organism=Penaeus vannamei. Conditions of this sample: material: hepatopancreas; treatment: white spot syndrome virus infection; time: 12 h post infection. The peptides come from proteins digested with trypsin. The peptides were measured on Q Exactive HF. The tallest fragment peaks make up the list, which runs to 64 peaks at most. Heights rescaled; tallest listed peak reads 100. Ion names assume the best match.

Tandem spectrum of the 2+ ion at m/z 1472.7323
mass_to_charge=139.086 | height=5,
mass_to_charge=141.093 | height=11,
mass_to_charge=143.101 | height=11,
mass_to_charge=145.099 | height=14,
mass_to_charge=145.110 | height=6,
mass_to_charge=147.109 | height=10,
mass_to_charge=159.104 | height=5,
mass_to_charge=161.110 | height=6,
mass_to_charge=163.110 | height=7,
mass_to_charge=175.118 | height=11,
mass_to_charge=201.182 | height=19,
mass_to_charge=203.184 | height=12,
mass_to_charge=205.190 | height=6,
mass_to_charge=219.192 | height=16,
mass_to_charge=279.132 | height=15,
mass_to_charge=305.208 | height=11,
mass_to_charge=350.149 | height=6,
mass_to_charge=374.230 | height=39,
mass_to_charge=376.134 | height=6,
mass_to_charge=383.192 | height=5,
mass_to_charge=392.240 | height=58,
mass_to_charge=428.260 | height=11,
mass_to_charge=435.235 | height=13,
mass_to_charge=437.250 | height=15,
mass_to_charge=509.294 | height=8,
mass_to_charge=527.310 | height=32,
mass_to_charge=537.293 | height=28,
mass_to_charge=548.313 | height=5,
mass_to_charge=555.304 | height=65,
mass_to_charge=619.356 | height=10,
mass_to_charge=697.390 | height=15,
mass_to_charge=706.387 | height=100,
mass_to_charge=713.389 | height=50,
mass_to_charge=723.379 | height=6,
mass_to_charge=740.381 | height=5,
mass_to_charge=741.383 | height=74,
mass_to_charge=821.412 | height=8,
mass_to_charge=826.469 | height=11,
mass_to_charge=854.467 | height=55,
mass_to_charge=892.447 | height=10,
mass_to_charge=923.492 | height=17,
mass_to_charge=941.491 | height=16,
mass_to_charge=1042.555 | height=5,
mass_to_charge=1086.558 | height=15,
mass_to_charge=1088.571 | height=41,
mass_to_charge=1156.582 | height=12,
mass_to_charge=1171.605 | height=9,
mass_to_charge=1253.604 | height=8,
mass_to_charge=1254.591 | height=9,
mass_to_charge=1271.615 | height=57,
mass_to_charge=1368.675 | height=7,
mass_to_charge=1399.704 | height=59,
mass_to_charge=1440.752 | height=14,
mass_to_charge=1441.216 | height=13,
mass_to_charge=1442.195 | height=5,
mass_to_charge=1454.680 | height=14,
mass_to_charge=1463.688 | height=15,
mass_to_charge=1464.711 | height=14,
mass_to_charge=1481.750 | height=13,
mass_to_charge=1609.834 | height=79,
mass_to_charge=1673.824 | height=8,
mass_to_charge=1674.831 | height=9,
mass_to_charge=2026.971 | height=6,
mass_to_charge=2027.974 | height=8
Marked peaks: 279.132 = y2, 305.208 = cleaved tag, 350.149 = int. YW, 376.134 = int. PM(+15.99)M, 383.192 = int. PVAD, 392.240 = b1, 428.260 = int. SAIR, 435.235 = y3, 527.310 = a2, 537.293 = b2-H2O, 548.313 = y4, 555.304 = b2, 619.356 = y5, 706.387 = y6, 713.389 = a3, 723.379 = b3-H2O, 741.383 = b3, 821.412 = y7, 826.469 = a4, 854.467 = b4, 892.447 = y8, 923.492 = b5-H2O, 941.491 = b5, 1042.555 = b6, 1088.571 = y10, 1156.582 = b7, 1253.604 = b8-H2O, 1254.591 = b8-NH3, 1271.615 = b8, 1368.675 = b9, 1399.704 = y13-CH4SO, 1463.688 = y13, 1464.711 = b10-NH3, 1481.750 = b10, 1609.834 = y15-CH4SO, 1673.824 = y15, 1674.831 = y15 13C, 2026.971 = y19-CH4SO, 2027.974 = y19-CH4SO 13C
Likeliest peptide: (+304.21)-SYWLSTNDPIPM(+15.99)MPVADSAIRPY [50%]; else (+304.21)-SYWLSTNDPIPMM(+15.99)PVADSAIRPY [40%]; else (+304.21)-SYWLSTNDPIP(+15.99)MMPVADSAIRPY [10%]
Precursor neutral mass: 2943.450 Da